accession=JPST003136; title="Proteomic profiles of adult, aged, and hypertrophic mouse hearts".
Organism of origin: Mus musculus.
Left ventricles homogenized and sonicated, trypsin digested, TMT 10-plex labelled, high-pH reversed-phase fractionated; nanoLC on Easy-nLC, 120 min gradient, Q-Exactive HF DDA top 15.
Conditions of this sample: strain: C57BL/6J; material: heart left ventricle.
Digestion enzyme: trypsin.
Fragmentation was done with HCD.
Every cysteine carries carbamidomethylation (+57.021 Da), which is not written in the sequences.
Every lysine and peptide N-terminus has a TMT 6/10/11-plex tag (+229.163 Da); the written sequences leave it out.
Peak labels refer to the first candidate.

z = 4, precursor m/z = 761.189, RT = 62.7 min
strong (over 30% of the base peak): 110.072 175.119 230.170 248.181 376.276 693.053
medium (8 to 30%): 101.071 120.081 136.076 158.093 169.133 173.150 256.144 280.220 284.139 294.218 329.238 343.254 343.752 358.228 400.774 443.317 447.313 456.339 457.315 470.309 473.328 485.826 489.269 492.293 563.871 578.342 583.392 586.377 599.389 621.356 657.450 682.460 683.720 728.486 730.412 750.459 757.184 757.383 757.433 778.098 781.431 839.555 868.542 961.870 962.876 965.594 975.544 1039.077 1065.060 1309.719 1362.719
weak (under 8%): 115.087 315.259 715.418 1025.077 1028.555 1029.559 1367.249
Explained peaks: y1 at 175.12 | y4 at 470.31 | y5 at 583.39 | y6 at 682.46 | y7 at 868.54 | y8 at 965.59 | y11 at 1309.72 | y19^2 at 1065.06 | b1^2 at 294.22 | b2^2 at 343.75 | b3^2 at 400.77 | b4^2 at 457.32 | b5^2 at 485.83 | b7^2 at 563.87 | b8^2 at 599.39 | b12^3 at 578.34 | b13^3 at 621.36 | b15^2 at 1039.08 | b15^3 at 693.05 | y1-NH3 at 158.09 | b10-NH3^2 at 750.46 | Q immonium at 101.07 | Y immonium at 136.08 | cleaved tag at 230.17
Interpretation: KVNLGVGAYRTDESQPWVLPVVR
Conf.: high, 99%
Mods: only the fixed ones
Chemical formula: C133[13C]8H227N35[15N]2O37
Monoisotopic mass: 3040.7228 Da
Intensity explained: 46%
Bonds covered: 15 of 22
Source protein: Aspartate aminotransferase, cytoplasmic (Got1, P05201)
Protein positions: 33-55
Precursor neutral mass: 3040.727 Da
Residues whose order the peaks leave open: V6-G7, Y9-D12, S14-Q15, P20-V22